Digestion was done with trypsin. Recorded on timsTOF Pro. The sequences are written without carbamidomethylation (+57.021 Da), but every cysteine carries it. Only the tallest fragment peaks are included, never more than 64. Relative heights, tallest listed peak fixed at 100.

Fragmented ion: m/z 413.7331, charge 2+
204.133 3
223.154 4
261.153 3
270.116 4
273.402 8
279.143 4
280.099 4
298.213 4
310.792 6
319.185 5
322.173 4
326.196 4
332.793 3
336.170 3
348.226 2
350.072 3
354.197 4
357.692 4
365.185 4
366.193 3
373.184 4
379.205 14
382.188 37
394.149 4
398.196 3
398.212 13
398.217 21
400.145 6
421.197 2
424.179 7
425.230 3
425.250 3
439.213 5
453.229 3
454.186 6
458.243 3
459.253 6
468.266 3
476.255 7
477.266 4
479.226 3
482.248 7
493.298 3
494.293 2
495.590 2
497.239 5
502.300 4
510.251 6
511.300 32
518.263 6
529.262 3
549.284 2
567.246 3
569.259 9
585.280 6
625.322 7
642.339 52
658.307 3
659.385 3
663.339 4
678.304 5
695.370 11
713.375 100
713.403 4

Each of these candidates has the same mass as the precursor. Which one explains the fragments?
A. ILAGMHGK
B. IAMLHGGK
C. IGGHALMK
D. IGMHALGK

B: IAMLHGGK. Per candidate, the matched b and y ions number 4 for A, 6 for B, 1 for C and 4 for D.

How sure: very strong, 99%
Fragment matches: 204.133 (y2) | 261.153 (y3) | 382.188 (MLH internal) | 398.212 (y4) | 439.213 (MLHG internal) | 453.229 (AMLH internal) | 511.300 (y5) | 625.322 (y6-NH3) | 642.339 (y6) | 713.375 (y7)